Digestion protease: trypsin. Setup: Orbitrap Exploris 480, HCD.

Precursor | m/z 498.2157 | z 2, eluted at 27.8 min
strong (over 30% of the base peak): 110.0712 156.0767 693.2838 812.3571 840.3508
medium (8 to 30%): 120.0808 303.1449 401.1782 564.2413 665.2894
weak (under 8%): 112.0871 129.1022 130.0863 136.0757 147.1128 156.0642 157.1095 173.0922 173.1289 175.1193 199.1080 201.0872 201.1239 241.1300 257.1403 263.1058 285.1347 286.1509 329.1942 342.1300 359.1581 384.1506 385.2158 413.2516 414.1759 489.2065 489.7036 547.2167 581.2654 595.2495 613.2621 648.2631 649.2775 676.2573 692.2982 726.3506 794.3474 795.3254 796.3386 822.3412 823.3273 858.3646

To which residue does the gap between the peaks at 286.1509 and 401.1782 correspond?
The match is aspartate (D): gap 115.0273, residue mass 115.0269.

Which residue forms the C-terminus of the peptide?
Histidine, i.e. H.

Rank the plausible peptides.
#1 REDYEFH | 98%

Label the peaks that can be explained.
| m/z | ion |
|---|---|
| 156.0767 | y(1) |
| 693.2838 | b(5) |
| 110.0712 | imm(H) |
| 812.3571 | a(6) |
| 840.3508 | b(6) |
| 665.2894 | a(5) |
| 120.0808 | imm(F) |
| 401.1782 | b(3) |
| 303.1449 | y(2) |
| 564.2413 | b(4) |
| 676.2573 | b(5)-NH3 |
| 285.1347 | y(2)-H2O |
| 136.0757 | imm(Y) |
| 384.1506 | b(3)-NH3 |
| 489.7036 | prec-NH3 2+ |
| 823.3273 | b(6)-NH3 |
| 489.2065 | prec-H2O 2+ |
| 595.2495 | y(4) |
| 286.1509 | b(2) |
| 547.2167 | b(4)-NH3 |
| 112.0871 | imm(R-NH3) |
| 822.3412 | b(6)-H2O |
| 414.1759 | y(3)-H2O |

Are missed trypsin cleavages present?
1 missed: after R1.

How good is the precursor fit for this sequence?
That is an error of +2.4 ppm, since the calculated m/z is 498.2145.